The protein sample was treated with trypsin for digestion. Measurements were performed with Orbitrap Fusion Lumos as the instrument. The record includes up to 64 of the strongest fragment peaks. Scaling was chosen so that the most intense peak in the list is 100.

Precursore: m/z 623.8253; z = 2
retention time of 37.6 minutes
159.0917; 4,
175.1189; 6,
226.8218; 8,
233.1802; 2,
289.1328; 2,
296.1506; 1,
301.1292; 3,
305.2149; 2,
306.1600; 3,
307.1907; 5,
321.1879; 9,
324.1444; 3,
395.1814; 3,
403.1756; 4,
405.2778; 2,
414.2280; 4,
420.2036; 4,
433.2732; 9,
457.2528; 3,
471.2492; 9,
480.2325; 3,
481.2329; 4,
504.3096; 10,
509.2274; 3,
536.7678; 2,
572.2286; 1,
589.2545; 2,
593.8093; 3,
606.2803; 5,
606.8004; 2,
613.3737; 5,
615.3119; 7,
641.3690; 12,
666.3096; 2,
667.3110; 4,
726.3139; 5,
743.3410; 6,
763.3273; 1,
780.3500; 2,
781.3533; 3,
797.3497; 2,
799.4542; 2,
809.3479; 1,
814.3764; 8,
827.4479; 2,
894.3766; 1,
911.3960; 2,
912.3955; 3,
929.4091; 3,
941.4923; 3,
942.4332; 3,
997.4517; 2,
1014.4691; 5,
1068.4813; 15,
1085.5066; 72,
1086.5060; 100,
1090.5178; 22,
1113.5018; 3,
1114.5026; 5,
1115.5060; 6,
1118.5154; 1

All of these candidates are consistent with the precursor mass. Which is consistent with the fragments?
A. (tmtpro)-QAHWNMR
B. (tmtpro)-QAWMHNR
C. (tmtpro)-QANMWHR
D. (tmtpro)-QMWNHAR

Candidate A. Totals of matched b and y ions: 14 for A, 6 for B, 6 for C and 4 for D.

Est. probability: 99%
Fragment ions: 175.12 (y1+) | 306.16 (y2+) | 420.20 (y3+) | 606.28 (y4+) | 743.34 (y5+) | 814.38 (y6+) | 433.27 (b1+) | 504.31 (b2+) | 641.37 (b3+) | 827.45 (b4+) | 414.23 (b4++) | 941.49 (b5+) | 471.25 (b5++) | 536.77 (b6++) | 289.13 (y2-NH3+) | 403.18 (y3-NH3+) | 589.25 (y4-NH3+) | 726.31 (y5-NH3+) | 797.35 (y6-NH3+) | 405.28 (a1+) | 613.37 (a3+) | 799.45 (a4+) | 615.31 (p-NH3++) | 395.18 (internal AHW) | 509.23 (internal AHWN) | 159.09 (immonium W) | 305.21 (tag ion)